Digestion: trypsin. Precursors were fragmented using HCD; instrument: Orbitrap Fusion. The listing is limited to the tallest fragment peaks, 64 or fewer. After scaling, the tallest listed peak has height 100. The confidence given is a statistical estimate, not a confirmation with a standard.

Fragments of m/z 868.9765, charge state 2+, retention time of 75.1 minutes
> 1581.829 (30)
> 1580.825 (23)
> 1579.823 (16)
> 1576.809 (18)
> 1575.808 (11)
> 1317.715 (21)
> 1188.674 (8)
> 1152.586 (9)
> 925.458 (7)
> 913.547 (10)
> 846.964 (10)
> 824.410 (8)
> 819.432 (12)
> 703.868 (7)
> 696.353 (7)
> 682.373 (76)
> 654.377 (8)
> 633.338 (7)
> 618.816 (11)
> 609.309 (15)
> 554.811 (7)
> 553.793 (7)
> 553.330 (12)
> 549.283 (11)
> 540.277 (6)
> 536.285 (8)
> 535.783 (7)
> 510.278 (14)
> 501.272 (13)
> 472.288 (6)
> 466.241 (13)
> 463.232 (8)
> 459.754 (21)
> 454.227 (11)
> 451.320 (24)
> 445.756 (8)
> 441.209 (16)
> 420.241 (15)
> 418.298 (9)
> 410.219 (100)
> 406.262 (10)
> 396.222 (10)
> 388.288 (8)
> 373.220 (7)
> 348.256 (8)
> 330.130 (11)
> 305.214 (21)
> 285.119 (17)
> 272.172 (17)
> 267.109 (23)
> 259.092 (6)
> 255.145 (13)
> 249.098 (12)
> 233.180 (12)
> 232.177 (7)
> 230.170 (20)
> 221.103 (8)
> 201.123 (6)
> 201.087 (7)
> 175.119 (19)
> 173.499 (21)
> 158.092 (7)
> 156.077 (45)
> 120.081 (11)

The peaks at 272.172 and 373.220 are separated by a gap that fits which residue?
The observed gap, 101.048, agrees with the residue mass of threonine (T), 101.048.

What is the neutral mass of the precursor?
1735.938 Da = 2 × (m/z − 1.00728).

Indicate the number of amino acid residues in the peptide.
It contains 12 residues.

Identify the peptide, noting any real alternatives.
(tmtpro)-DEFQTLNIVTPR, probability 99%

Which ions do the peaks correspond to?
  120.081 imm. F
  158.092 y1-NH3
  175.119 y1
  255.145 y2-NH3
  272.172 y2
  305.214 intact tag
  373.220 y3
  420.241 b1
  472.288 y4
  549.283 b2
  696.353 b3
  824.410 b4
  913.547 y8
  925.458 b5
  1152.586 b7
  1188.674 y10
  1317.715 y11

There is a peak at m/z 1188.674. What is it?
The signal at m/z 1188.674 corresponds to y10, namely the last 10 residues (FQTLNIVTPR), charge 1+.

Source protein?
protein-tyrosine-phosphatase (Ptprt, A0ABK0M3K7), residues 1219 to 1230.